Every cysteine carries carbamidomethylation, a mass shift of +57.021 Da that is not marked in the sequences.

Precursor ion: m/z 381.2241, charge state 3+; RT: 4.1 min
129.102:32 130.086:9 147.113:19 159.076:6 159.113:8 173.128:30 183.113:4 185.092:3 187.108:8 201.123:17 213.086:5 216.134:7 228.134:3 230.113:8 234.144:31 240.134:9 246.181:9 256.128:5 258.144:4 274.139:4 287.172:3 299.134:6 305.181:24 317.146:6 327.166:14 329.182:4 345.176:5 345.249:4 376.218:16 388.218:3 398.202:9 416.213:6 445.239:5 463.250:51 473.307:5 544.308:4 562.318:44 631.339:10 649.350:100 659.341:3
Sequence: IKPDTNGAVVK (probable, 90%)
Elemental formula: C50H88N14O16; Theoretical neutral mass: 1140.6503 Da; Precursor error: +0.2 ppm; Share of listed intensity explained: 20%; Backbone bonds with an ion: 4 of 10; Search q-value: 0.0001; Precursor neutral mass: 1140.650 Da; Order taken from the database: I1-N6, G7-A8
Interpreted peaks: y1-H2O (129.10); y1-NH3 (130.09); y1 (147.11); y3 2+ (173.13); y2 (246.18); y3 (345.25); y5 (473.31)

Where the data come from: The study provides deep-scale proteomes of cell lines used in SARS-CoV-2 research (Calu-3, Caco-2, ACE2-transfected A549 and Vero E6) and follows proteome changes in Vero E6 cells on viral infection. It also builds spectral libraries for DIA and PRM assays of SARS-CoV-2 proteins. Peptides were generated by digestion with trypsin. These spectra were measured on Orbitrap Fusion Lumos.